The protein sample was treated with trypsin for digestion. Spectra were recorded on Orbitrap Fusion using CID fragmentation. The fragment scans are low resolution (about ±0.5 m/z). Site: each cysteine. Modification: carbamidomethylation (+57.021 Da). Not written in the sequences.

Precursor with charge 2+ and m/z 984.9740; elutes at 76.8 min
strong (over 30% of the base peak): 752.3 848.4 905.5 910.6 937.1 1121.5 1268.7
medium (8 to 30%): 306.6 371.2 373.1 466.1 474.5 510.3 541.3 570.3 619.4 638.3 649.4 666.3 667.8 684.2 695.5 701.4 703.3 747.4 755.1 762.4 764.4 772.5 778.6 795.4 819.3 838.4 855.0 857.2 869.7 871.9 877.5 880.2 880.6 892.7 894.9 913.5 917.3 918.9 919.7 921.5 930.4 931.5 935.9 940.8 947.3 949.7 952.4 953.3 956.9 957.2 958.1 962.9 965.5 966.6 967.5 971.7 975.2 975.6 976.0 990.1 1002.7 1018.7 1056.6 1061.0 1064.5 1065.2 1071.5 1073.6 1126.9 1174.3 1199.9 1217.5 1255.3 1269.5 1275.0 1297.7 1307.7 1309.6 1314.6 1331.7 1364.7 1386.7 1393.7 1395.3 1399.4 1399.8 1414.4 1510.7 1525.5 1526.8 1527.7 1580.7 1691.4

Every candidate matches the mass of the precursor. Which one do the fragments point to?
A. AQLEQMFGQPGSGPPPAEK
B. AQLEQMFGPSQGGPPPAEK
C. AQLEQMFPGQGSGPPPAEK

The answer is B, AQLEQMFGPSQGGPPPAEK. The number of matched b and y ions is 17 for A, 22 for B and 17 for C.

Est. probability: 99%
Fragment ions:
| m/z | ion |
|---|---|
| 541.3 | y5 |
| 570.3 | b5 |
| 638.3 | y6 |
| 684.2 | b6-NH3 |
| 695.5 | y7 |
| 701.4 | b6 |
| 752.3 | y8 |
| 764.4 | y15++ |
| 848.4 | b7 |
| 877.5 | a8 |
| 880.6 | y9 |
| 905.5 | b8 |
| 967.5 | y10 |
| 976.0 | precursor-H2O++ |
| 1064.5 | y11 |
| 1071.5 | b10-H2O |
| 1121.5 | y12 |
| 1217.5 | b11 |
| 1268.7 | y13 |
| 1314.6 | b13-NH3 |
| 1331.7 | b13 |
| 1399.8 | y14 |
| 1510.7 | y15-NH3 |
| 1525.5 | b15 |
| 1527.7 | y15 |